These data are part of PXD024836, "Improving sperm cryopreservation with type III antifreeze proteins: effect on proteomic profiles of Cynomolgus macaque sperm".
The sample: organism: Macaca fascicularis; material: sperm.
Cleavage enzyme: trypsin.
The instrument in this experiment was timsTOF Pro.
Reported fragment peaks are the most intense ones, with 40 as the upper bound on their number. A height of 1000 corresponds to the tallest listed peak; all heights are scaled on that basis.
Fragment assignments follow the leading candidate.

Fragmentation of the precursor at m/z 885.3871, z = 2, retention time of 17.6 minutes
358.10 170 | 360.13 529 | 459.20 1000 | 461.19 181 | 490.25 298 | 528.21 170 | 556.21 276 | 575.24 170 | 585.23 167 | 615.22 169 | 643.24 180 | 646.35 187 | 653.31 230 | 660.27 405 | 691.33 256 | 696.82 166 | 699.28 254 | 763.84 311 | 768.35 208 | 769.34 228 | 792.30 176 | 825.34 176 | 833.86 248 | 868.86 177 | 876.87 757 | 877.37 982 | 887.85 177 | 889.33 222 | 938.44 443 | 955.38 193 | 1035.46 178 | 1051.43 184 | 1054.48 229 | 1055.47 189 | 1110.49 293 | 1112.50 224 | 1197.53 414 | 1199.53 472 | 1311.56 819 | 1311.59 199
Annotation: 360.13 (b3); 459.20 (b4); 490.25 (y4); 556.21 (b5-NH3); 643.24 (b6-NH3); 653.31 (y5); 660.27 (b6); 696.82 (y13-H2O++); 699.28 (b7-H2O); 768.35 (y6); 876.87 (p-NH3++); 877.37 (p-NH3++ isotope); 889.33 (b9); 938.44 (y8); 1035.46 (y9-H2O); 1110.49 (y10); 1197.53 (y11); 1311.56 (y12)
Candidate: NMNVNSGDGIDYSQQK, probability 90%
Precursor mass error: -5.1 ppm
Backbone bonds with an ion: 9 of 15
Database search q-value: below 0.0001
Stretches of unproven order: N1-N3, G7-D8, S13-K16